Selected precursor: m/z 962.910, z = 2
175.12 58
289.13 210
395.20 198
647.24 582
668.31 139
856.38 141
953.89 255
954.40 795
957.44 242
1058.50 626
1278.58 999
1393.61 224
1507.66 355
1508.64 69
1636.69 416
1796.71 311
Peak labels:
  1278.58 y11
  954.40 prec-NH3^2
  1058.50 y9
  647.24 b5
  1636.69 y14
  1507.66 y13
  1796.71 y15
  953.89 prec-H2O^2
  957.44 y8
  1393.61 y12
  289.13 b2
  395.20 y3
  856.38 y7
  668.31 y5
  175.12 y1
ID: KC(cam)ENDGYTTSTSWGYR
Confidence in the match: 0.99
Close rivals: none in contention
PTMs: carbamidomethylation on C2
Elemental formula: C81H117N23O30S
Calculated monoisotopic mass: 1923.8057 Da
Share of listed intensity explained: 99%
Cleavages seen: 11 of 15
Protein match: Adhesin (PP_0765, Q88PT3)
Species: Pseudomonas putida
Measured neutral mass: 1923.805 Da

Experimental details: Sample: Pseudomonas putida KT2440. Recorded for this sample: strain: PaW85 (KT2440 isogenic); material: whole cells; genotype: rluA deletion; medium: M9 glucose + casamino acids; time: mid-log phase. Proteolysis was carried out with trypsin. The mass spectrometer was LTQ Orbitrap XL.